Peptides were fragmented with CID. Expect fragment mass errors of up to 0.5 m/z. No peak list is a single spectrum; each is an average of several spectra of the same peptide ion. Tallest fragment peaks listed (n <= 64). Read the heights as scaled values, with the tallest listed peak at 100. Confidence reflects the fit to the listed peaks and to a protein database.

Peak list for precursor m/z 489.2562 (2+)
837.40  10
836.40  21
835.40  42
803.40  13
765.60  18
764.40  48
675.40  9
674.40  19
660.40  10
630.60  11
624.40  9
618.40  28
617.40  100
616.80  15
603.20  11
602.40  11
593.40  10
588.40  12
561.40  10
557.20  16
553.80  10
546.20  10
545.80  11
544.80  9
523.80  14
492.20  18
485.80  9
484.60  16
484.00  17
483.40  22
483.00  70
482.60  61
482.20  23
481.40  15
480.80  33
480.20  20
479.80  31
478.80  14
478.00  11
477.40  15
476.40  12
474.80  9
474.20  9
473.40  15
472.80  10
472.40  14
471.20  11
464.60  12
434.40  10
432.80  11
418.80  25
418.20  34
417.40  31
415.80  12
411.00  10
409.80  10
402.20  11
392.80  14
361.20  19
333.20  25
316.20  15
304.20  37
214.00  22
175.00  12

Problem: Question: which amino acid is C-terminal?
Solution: Residue: arginine (R).

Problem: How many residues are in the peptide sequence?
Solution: Length: 9 residues.

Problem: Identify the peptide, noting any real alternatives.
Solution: AAAFEALER
P(correct): 99%

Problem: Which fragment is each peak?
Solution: 175.00 = y1, 214.00 = b3, 304.20 = y2, 361.20 = b4, 417.40 = y3, 418.20 = y7++, 479.80 = prec-H2O++, 617.40 = y5, 618.40 = y5 M+1, 674.40 = b7, 675.40 = b7 M+1, 764.40 = y6, 765.60 = y6 M+1, 803.40 = b8, 835.40 = y7, 836.40 = y7 M+1

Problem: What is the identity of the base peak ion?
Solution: Ion y5 is the peak at m/z 617.40: the last 5 residues (EALER), charge 1+.

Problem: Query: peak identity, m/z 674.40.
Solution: m/z 674.40 is labelled b7, which refers to the first 7 residues (AAAFEAL), charge 1+.

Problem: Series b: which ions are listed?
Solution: b3, b4, b7 and b8.